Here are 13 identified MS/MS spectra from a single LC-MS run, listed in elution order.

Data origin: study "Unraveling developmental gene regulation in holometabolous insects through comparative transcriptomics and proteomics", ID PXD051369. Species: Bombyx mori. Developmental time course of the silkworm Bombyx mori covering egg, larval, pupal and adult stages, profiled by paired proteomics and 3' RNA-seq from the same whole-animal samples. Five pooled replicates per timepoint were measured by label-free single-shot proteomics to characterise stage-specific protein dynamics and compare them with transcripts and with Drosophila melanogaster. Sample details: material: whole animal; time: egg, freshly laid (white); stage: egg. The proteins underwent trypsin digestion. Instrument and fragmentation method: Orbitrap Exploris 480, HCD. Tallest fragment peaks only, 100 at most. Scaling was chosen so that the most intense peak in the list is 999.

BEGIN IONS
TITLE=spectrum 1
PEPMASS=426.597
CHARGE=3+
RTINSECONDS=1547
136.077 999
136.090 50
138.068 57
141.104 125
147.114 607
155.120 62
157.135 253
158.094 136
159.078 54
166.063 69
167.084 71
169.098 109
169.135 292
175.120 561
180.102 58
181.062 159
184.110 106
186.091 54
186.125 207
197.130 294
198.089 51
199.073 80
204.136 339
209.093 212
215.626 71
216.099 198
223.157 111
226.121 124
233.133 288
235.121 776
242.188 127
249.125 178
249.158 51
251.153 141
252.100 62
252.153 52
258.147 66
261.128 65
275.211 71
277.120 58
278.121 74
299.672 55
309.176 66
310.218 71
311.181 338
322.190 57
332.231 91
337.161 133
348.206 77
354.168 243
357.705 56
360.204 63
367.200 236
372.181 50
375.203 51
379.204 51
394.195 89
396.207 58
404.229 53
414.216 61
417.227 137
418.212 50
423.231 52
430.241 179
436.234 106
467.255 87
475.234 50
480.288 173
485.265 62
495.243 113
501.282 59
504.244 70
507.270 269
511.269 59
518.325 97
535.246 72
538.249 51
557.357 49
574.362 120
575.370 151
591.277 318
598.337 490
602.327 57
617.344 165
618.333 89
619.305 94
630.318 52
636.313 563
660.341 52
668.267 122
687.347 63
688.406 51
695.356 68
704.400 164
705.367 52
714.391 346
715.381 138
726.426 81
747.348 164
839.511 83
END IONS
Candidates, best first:
* NKPVIKPAPGTR: 90%
Formula: C57H100N18O15; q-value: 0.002
Fragment ions: 158.094 is y1-NH3 | 175.120 is y1 | 215.626 is y4++ | 226.121 is b2-NH3 | 299.672 is y6++ | 322.190 is b3-H2O | 430.241 is y4 | 501.282 is y5 | 518.325 is y10++ | 598.337 is y6 | 726.426 is y7 | 839.511 is y8

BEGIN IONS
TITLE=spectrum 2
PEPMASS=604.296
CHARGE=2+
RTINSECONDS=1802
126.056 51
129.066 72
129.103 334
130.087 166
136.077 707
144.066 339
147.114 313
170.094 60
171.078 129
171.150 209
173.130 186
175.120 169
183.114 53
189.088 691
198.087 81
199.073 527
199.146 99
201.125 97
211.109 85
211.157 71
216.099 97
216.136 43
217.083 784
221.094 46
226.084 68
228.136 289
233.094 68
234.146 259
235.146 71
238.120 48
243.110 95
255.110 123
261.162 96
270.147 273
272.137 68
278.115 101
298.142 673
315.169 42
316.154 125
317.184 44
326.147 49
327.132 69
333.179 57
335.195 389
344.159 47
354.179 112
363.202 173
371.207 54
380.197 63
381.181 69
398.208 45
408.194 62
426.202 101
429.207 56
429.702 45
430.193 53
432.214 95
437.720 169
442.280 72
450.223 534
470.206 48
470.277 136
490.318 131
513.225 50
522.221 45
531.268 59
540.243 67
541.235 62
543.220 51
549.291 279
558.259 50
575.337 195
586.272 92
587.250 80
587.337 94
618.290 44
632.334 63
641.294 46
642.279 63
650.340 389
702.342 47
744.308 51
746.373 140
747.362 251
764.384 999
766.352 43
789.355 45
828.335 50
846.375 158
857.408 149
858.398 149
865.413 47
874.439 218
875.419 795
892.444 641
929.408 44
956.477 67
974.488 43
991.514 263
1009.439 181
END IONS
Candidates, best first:
* DTVQNTVDTSK: 99%
Formula: C48H82N14O22; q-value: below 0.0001
Fragment ions: 129.103 is y1-H2O | 130.087 is y1-NH3 | 147.114 is y1 | 173.130 is TV-CO internal | 183.114 is TV-H2O internal | 189.088 is a2 | 198.087 is NT-H2O internal | 199.073 is b2-H2O | 201.125 is TV internal | 216.099 is NT internal | 216.136 is y2-H2O | 217.083 is b2 | 228.136 is VQ internal | 234.146 is y2 | 243.110 is QN internal | 298.142 is b3-H2O | 315.169 is NTV internal | 316.154 is b3 | 317.184 is y3-H2O | 326.147 is QNT-H2O internal | 335.195 is y3 | 344.159 is QNT internal | 426.202 is b4-H2O | 430.193 is NTVD internal | 432.214 is y4-H2O | 437.720 is y8-H2O++ | 450.223 is y4 | 540.243 is b5-H2O | 541.235 is b5-NH3 | 549.291 is y5 | 558.259 is b5 | 632.334 is y6-H2O | 641.294 is b6-H2O | 642.279 is b6-NH3 | 650.340 is y6 | 746.373 is y7-H2O | 747.362 is y7-NH3 | 764.384 is y7 | 874.439 is y8-H2O | 875.419 is y8-NH3 | 892.444 is y8 | 974.488 is y9-NH3 | 991.514 is y9

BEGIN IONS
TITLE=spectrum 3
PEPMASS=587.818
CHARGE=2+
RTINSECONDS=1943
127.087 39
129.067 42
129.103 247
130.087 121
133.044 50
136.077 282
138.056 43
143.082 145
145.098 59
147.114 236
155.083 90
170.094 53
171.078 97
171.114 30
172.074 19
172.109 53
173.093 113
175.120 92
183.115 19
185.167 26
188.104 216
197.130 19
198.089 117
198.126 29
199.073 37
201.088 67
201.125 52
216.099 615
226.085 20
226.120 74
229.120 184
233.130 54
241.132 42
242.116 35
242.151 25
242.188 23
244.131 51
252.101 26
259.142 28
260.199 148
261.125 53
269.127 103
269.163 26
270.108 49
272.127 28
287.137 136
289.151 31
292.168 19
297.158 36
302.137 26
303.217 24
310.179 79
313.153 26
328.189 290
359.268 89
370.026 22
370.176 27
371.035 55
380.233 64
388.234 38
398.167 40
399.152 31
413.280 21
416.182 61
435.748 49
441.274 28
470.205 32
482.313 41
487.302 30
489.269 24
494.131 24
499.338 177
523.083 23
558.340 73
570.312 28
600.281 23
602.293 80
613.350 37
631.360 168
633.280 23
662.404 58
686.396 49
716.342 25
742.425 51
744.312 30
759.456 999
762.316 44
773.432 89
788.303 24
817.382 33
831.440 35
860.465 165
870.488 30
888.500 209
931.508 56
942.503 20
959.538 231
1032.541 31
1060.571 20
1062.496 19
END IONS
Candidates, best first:
* AATASSQAVNVR: 90%
Formula: C47H83N17O18; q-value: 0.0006
Fragment ions: 143.082 is b2 | 175.120 is y1 | 226.120 is b3-H2O | 244.131 is b3 | 297.158 is b4-H2O | 388.234 is y3 | 487.302 is y4 | 558.340 is y5 | 686.396 is y6 | 773.432 is y7 | 860.465 is y8 | 931.508 is y9 | 1032.541 is y10

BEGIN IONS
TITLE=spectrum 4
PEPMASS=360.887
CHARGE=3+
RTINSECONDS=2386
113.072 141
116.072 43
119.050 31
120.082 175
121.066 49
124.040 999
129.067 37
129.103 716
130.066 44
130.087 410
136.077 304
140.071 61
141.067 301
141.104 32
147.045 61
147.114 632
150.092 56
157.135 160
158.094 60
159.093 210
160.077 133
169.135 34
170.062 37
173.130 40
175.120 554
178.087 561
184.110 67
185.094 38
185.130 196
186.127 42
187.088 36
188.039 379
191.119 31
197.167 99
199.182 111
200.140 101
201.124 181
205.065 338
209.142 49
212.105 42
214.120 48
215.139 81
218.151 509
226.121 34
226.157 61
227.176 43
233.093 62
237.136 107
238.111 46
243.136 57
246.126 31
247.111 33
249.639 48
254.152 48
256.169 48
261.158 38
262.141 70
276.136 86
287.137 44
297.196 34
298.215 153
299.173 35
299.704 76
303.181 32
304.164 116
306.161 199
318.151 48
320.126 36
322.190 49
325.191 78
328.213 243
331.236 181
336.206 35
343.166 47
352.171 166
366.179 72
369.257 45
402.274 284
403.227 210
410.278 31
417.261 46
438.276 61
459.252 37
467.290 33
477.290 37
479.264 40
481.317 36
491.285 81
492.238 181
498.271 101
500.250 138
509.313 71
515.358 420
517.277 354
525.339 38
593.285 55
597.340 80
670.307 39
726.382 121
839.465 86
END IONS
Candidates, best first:
* KILEVHVDK: 90%
Formula: C49H85N13O14; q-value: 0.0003
Fragment ions: 129.103 is y1-H2O | 130.087 is y1-NH3 | 147.114 is y1 | 169.135 is b3-H2O++ | 249.639 is y4++ | 262.141 is y2 | 299.173 is y5++ | 467.290 is b4-NH3 | 498.271 is y4 | 597.340 is y5 | 726.382 is y6 | 839.465 is y7

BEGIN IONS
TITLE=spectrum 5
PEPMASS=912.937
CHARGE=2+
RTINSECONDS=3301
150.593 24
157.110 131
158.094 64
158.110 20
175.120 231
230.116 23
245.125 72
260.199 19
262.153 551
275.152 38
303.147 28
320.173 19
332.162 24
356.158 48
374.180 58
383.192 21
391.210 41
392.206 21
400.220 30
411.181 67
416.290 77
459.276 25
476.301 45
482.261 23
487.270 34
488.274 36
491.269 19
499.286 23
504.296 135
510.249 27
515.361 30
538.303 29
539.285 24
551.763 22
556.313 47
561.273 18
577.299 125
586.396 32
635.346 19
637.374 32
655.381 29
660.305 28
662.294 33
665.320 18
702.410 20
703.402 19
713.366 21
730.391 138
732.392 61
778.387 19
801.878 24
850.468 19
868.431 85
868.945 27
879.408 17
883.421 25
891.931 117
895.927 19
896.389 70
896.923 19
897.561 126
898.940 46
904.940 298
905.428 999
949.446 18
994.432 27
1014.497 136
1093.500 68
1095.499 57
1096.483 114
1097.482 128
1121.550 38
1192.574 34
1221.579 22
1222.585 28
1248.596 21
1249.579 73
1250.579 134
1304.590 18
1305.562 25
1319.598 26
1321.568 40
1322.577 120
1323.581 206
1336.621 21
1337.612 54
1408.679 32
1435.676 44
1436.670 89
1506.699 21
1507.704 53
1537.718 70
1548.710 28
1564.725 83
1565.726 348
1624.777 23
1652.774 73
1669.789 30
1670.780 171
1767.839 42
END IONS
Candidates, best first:
* RYALPEGC(+57.02)TAESVESR: 90%
Formula: C75H121N23O28S; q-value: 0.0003
Fragment ions: 157.110 is y1-H2O | 158.094 is y1-NH3 | 175.120 is y1 | 245.125 is y2-NH3 | 262.153 is y2 | 303.147 is b2-NH3 | 320.173 is b2 | 374.180 is b3-NH3 | 391.210 is b3 | 476.301 is a4 | 487.270 is b4-NH3 | 504.296 is b4 | 551.763 is b10-NH3++ | 577.299 is y5 | 713.366 is b6-NH3 | 730.391 is b6 | 1321.568 is y12

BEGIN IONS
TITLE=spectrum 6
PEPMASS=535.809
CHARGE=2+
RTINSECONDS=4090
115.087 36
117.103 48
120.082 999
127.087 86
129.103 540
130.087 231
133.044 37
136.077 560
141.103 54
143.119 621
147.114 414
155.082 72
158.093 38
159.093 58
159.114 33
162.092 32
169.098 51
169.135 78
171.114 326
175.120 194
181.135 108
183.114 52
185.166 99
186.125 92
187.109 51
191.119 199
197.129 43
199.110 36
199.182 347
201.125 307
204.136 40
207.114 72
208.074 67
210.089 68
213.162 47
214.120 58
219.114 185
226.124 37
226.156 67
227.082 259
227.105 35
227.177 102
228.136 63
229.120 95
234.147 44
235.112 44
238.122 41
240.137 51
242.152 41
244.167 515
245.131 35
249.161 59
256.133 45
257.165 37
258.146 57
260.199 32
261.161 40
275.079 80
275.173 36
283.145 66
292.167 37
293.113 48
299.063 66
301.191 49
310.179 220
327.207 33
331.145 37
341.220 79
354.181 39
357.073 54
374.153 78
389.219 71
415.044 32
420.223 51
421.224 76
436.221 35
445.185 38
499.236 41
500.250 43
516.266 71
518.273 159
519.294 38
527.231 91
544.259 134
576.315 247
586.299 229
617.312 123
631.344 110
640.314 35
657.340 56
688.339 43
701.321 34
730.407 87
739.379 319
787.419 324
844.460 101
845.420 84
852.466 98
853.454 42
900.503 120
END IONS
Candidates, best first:
* AVIGIC(+57.02)NVPK: 99%
Formula: C47H83N13O13S; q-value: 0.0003
Fragment ions: 129.103 is y1-H2O | 130.087 is y1-NH3 | 133.044 is imm(C(cam)) | 143.119 is a2 | 147.114 is y1 | 171.114 is b2 | 226.156 is y2-H2O | 244.167 is y2 | 331.145 is GIC(+57.02) internal | 341.220 is b4 | 374.153 is C(+57.02)NV internal | 617.312 is y5 | 787.419 is y7 | 900.503 is y8

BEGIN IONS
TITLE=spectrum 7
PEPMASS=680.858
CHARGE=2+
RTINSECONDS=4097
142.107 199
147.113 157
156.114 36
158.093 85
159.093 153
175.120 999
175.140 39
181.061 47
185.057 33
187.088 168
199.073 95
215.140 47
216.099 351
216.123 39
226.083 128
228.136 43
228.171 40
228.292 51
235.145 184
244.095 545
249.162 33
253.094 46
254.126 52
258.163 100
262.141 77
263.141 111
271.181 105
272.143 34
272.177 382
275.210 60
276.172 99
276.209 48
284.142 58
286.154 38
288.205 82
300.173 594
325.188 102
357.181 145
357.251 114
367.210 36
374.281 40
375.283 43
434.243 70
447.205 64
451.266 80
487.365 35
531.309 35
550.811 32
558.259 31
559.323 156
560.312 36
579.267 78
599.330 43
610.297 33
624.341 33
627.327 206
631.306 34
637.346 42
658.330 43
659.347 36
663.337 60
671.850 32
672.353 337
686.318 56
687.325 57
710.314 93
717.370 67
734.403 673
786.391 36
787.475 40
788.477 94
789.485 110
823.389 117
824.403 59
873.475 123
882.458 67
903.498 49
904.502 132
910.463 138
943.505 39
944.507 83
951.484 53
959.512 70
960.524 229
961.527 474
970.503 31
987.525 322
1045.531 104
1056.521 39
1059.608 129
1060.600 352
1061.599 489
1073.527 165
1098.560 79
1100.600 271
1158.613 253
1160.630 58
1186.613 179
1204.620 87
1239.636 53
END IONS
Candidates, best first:
* NELNRPWYIR: 90%
Formula: C62H93N19O16; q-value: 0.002
Fragment ions: 158.093 is y1-NH3 | 159.093 is imm(W) | 175.120 is y1 | 216.099 is a2 | 226.083 is b2-H2O | 228.136 is LN internal | 244.095 is b2 | 271.181 is y2-NH3 | 284.142 is PW internal | 288.205 is y2 | 357.181 is b3 | 434.243 is y3-NH3 | 447.205 is PWY internal | 451.266 is y3 | 550.811 is y8-NH3++ | 559.323 is y8++ | 599.330 is a5 | 610.297 is b5-NH3 | 627.327 is b5 | 637.346 is y4 | 671.850 is precursor-H2O++ | 672.353 is precursor-NH3++ | 717.370 is y5-NH3 | 734.403 is y5 | 873.475 is y6-NH3 | 910.463 is b7 | 987.525 is y7-NH3 | 1045.531 is a8 | 1073.527 is b8 | 1100.600 is y8-NH3 | 1158.613 is a9 | 1186.613 is b9
Probable co-eluting peptide: VYFKIMSTEDK, 2+, precursor 680.85. Ions: 147.113 is y1 | 262.141 is y2 | 263.141 is b2 | 579.267 is y5 | 823.389 is y7 | 951.484 is y8 | 1098.560 is y9

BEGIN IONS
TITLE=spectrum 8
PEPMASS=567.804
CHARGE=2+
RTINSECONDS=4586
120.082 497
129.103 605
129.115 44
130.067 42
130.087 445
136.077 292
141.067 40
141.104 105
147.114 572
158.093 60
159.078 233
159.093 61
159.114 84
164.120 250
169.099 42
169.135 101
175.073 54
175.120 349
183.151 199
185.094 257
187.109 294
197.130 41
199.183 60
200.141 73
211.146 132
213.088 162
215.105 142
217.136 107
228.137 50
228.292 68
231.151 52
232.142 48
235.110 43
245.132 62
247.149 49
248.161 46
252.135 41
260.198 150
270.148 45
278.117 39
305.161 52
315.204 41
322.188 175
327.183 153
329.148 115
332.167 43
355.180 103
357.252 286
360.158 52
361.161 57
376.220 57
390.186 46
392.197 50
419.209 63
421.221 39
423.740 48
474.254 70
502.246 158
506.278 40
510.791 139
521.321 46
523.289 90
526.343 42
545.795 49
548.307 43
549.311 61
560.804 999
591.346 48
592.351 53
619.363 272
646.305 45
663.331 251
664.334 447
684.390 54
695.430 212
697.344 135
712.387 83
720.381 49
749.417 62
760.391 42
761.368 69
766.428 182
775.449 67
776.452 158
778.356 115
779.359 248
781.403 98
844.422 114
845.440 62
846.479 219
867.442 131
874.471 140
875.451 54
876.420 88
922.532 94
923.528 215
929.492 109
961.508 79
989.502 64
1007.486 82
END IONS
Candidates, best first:
* DPFFRDPIK: 98%
Formula: C54H79N13O14; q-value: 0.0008
Fragment ions: 120.082 is imm(F) | 129.103 is y1-H2O | 129.115 is imm(R) | 130.087 is y1-NH3 | 147.114 is y1 | 185.094 is a2 | 213.088 is b2 | 260.198 is y2 | 332.167 is b5++ | 357.252 is y3 | 360.158 is b3 | 392.197 is PFF internal | 419.209 is FRD internal | 646.305 is b5-NH3 | 663.331 is b5 | 775.449 is y6 | 778.356 is b6 | 922.532 is y7

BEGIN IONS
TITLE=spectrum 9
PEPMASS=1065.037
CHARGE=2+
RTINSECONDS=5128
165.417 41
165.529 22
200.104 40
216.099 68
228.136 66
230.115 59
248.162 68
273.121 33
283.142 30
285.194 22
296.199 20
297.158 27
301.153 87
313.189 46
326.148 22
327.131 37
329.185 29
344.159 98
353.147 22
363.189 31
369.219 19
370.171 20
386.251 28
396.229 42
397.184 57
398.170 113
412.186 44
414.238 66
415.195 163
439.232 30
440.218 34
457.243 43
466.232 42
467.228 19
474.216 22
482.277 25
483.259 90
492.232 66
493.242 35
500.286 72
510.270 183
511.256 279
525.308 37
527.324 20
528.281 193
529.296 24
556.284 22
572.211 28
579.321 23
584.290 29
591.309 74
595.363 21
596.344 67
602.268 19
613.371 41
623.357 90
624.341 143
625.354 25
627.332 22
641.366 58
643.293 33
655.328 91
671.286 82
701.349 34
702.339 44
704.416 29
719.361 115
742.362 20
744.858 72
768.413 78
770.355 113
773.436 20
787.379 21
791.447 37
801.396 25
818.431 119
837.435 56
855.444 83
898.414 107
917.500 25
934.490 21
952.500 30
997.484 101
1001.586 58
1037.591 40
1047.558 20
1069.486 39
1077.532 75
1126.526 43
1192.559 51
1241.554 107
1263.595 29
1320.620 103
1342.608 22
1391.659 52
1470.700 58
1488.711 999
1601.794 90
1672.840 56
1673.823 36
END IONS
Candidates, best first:
* INTGAALPAGADC(+57.02)VVQVEDTK: 99%
Formula: C89H149N25O33S; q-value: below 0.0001
Fragment ions: 200.104 is GAA internal | 216.099 is NT internal | 228.136 is b2 | 230.115 is TGA internal | 248.162 is y2 | 273.121 is NTG internal | 297.158 is PAGA internal | 301.153 is TGAA internal | 313.189 is GAAL internal | 329.185 is b3 | 344.159 is NTGA internal | 363.189 is y3 | 412.186 is PAGAD internal | 439.232 is b5-H2O | 440.218 is b5-NH3 | 457.243 is b5 | 492.232 is y4 | 500.286 is a6 | 510.270 is b6-H2O | 511.256 is b6-NH3 | 528.281 is b6 | 613.371 is a7 | 623.357 is b7-H2O | 624.341 is b7-NH3 | 641.366 is b7 | 701.349 is y6-H2O | 702.339 is y6-NH3 | 719.361 is y6 | 744.858 is y14++ | 791.447 is b9-H2O | 801.396 is y15++ | 818.431 is y7 | 917.500 is y8 | 1077.532 is y9 | 1192.559 is y10 | 1263.595 is y11 | 1320.620 is y12 | 1391.659 is y13 | 1470.700 is y14-H2O | 1488.711 is y14 | 1601.794 is y15 | 1672.840 is y16

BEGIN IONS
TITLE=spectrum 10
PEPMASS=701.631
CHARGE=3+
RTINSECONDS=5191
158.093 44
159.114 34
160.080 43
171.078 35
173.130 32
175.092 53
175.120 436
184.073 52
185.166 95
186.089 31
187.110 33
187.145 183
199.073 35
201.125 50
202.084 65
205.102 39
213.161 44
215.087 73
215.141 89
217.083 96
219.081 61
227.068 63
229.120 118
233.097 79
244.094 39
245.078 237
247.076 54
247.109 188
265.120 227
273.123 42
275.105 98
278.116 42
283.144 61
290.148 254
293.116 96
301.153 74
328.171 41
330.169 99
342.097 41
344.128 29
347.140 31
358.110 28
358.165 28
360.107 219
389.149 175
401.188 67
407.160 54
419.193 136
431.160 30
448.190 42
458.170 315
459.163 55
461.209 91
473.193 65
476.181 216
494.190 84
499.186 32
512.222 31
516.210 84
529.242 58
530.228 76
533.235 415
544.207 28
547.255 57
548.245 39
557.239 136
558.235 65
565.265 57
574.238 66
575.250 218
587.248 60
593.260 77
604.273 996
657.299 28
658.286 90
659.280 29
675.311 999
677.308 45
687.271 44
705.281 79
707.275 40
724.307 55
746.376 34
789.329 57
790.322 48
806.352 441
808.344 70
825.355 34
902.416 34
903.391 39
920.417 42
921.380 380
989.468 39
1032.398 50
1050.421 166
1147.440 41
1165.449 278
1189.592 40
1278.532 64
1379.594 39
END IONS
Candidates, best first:
* EYNSVMTLDEDMAANEDR: 99%
Formula: C84H131N23O36S2; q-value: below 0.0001
Fragment ions: 158.093 is y1-NH3 | 159.114 is SV-CO internal | 175.120 is y1 | 184.073 is NS-H2O internal | 186.089 is AN internal | 187.110 is SV internal | 187.145 is TL-CO internal | 201.125 is LD-CO internal | 202.084 is NS internal | 205.102 is MT-CO internal | 215.087 is MT-H2O internal | 215.141 is TL internal | 217.083 is DE-CO internal | 219.081 is DM-CO internal | 227.068 is DE-H2O internal | 229.120 is LD internal | 233.097 is MT internal | 244.094 is NE internal | 245.078 is DE internal | 247.076 is DM internal | 265.120 is a2 | 273.123 is y2-NH3 | 275.105 is b2-H2O | 278.116 is YN internal | 283.144 is NSV-H2O internal | 290.148 is y2 | 293.116 is b2 | 301.153 is NSV internal | 330.169 is TLD internal | 342.097 is DED-H2O internal | 358.165 is LDE internal | 360.107 is DED internal | 389.149 is b3-H2O | 407.160 is b3 | 419.193 is y3 | 461.209 is MTLD internal | 473.193 is LDED internal | 476.181 is b4-H2O | 494.190 is b4 | 516.210 is y4-NH3 | 533.235 is y4 | 565.265 is a5 | 575.250 is b5-H2O | 587.248 is y5-NH3 | 593.260 is b5 | 604.273 is y5 | 657.299 is y6-H2O | 658.286 is y6-NH3 | 675.311 is y6 | 707.275 is b6-NH3 | 724.307 is b6 | 789.329 is y7-NH3 | 806.352 is y7 | 825.355 is b7 | 920.417 is b8-H2O | 921.380 is y8 | 1050.421 is y9 | 1147.440 is y10-H2O | 1165.449 is y10 | 1278.532 is y11 | 1379.594 is y12

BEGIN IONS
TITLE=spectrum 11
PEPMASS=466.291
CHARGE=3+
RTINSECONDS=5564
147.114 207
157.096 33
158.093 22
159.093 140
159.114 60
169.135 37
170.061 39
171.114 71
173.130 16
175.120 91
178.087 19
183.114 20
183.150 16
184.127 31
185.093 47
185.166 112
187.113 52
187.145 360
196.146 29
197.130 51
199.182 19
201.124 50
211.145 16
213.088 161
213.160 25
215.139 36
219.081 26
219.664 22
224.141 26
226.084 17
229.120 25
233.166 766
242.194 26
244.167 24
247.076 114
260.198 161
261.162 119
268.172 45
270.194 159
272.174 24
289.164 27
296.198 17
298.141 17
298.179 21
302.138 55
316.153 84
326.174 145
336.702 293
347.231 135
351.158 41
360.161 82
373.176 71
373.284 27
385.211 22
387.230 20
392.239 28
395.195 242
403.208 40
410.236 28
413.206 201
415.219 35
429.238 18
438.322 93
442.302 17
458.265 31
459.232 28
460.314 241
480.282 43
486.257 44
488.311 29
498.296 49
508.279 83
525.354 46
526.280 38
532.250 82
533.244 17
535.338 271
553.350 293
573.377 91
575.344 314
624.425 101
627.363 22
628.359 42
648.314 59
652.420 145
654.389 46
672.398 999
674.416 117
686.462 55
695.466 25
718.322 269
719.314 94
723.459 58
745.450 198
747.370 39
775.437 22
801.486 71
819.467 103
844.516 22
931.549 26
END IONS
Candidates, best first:
* RIPVSVAVSDIIK: 99%
Formula: C63H113N17O18; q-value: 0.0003
Fragment ions: 147.114 is y1 | 175.120 is b3-H2O++ | 184.127 is b3++ | 187.145 is y3++ | 260.198 is y2 | 268.172 is b5-H2O++ | 270.194 is b2 | 298.141 is SDI-H2O internal | 302.138 is VSD internal | 316.153 is SDI internal | 373.176 is AVSD internal | 373.284 is y3 | 415.219 is VSDI internal | 429.238 is SDII internal | 488.311 is y4 | 525.354 is a5 | 535.338 is b5-H2O | 553.350 is b5 | 575.344 is y5 | 624.425 is a6 | 652.420 is b6 | 674.416 is y6 | 695.466 is a7 | 723.459 is b7 | 745.450 is y7 | 844.516 is y8 | 931.549 is y9
Probable co-eluting peptide: MDILTAIR, 2+, precursor 466.77. Ions: 247.076 is b2 | 360.161 is b3 | 573.377 is y5 | 686.462 is y6 | 801.486 is y7

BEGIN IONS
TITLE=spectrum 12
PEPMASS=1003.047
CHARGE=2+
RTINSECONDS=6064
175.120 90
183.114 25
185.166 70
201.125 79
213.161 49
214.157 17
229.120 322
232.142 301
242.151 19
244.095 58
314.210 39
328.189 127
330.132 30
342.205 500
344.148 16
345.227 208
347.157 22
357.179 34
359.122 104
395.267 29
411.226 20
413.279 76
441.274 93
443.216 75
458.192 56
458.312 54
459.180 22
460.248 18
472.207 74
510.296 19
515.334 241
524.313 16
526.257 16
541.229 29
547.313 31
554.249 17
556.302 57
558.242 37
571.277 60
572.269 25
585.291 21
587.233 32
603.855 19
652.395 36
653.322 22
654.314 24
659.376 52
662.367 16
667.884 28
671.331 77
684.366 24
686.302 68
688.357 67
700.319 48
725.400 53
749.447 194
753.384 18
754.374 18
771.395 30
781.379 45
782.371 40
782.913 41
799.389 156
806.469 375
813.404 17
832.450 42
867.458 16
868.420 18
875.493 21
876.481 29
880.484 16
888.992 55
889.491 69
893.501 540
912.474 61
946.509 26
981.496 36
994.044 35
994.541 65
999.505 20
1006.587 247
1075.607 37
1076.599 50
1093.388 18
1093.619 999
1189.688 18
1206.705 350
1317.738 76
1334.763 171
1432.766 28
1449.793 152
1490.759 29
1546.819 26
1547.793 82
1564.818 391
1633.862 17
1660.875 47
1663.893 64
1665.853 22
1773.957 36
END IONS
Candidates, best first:
* IDLVDDQISLSGPHGIIGR: 99%
Formula: C87H145N25O29; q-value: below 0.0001
Fragment ions: 175.120 is y1 | 185.166 is LV-CO internal | 201.125 is a2 | 213.161 is LV internal | 214.157 is QI-CO internal | 229.120 is b2 | 232.142 is y2 | 242.151 is QI internal | 244.095 is DQ internal | 314.210 is a3 | 328.189 is DLV internal | 330.132 is VDD internal | 342.205 is b3 | 345.227 is y3 | 357.179 is DQI internal | 359.122 is DDQ internal | 413.279 is a4 | 441.274 is b4 | 443.216 is DLVD internal | 458.192 is VDDQ internal | 458.312 is y4 | 472.207 is DDQI internal | 515.334 is y5 | 547.313 is y11++ | 556.302 is b5 | 603.855 is y12++ | 652.395 is y6 | 653.322 is b6-H2O | 659.376 is y13-NH3++ | 667.884 is y13++ | 671.331 is b6 | 725.400 is y14++ | 749.447 is y7 | 771.395 is a7 | 781.379 is b7-H2O | 782.913 is y15++ | 799.389 is b7 | 806.469 is y8 | 832.450 is y16++ | 875.493 is y9-H2O | 876.481 is y9-NH3 | 880.484 is y17-NH3++ | 888.992 is y17++ | 889.491 is y17++ isotope | 893.501 is y9 | 912.474 is b8 | 946.509 is y18++ | 981.496 is b9-H2O | 994.044 is precursor-H2O++ | 994.541 is precursor-NH3++ | 999.505 is b9 | 1006.587 is y10 | 1075.607 is y11-H2O | 1076.599 is y11-NH3 | 1093.619 is y11 | 1189.688 is y12-NH3 | 1206.705 is y12 | 1317.738 is y13-NH3 | 1334.763 is y13 | 1432.766 is y14-NH3 | 1449.793 is y14 | 1490.759 is b14 | 1546.819 is y15-H2O | 1547.793 is b15 | 1564.818 is y15 | 1660.875 is b16 | 1663.893 is y16 | 1773.957 is b17

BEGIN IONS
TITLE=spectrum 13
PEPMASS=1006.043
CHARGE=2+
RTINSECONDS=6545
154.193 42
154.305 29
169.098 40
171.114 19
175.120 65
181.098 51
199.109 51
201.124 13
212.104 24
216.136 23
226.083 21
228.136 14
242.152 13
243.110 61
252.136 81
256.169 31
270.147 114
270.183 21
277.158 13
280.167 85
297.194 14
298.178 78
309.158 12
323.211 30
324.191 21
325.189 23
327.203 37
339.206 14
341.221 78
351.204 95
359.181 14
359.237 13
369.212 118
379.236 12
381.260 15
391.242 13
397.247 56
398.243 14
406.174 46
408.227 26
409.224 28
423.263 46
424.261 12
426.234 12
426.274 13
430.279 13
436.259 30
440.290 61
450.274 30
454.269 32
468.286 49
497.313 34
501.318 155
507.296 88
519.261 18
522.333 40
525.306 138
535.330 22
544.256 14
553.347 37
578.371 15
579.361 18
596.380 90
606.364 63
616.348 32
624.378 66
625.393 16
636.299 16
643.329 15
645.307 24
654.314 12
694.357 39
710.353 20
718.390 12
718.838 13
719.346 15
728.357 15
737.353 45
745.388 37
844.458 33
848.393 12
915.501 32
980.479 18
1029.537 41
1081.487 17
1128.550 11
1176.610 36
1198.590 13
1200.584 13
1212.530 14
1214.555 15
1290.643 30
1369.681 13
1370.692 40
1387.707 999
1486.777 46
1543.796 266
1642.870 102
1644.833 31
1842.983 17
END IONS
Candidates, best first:
* APTVVGVPNFNAVEDAAALR: 99%
Formula: C89H143N25O28; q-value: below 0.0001
Fragment ions: 169.098 is b2 | 171.114 is AV internal | 175.120 is y1 | 181.098 is PT-H2O internal | 199.109 is PT internal | 201.124 is TV internal | 212.104 is PN internal | 242.152 is a3 | 252.136 is b3-H2O | 256.169 is VVG internal | 270.147 is b3 | 280.167 is PTV-H2O internal | 298.178 is PTV internal | 327.203 is AAAL internal | 341.221 is a4 | 351.204 is b4-H2O | 369.212 is b4 | 397.247 is PTVV internal | 430.279 is y4 | 440.290 is a5 | 450.274 is b5-H2O | 454.269 is PTVVG internal | 468.286 is b5 | 497.313 is a6 | 501.318 is y5 | 507.296 is b6-H2O | 525.306 is b6 | 544.256 is PNFNA internal | 596.380 is a7 | 606.364 is b7-H2O | 616.348 is y6 | 624.378 is b7 | 694.357 is y13++ | 728.357 is y7-NH3 | 745.388 is y7 | 844.458 is y8 | 915.501 is y9 | 1029.537 is y10 | 1176.610 is y11 | 1290.643 is y12 | 1369.681 is y13-H2O | 1370.692 is y13-NH3 | 1387.707 is y13 | 1486.777 is y14 | 1543.796 is y15 | 1642.870 is y16 | 1842.983 is y18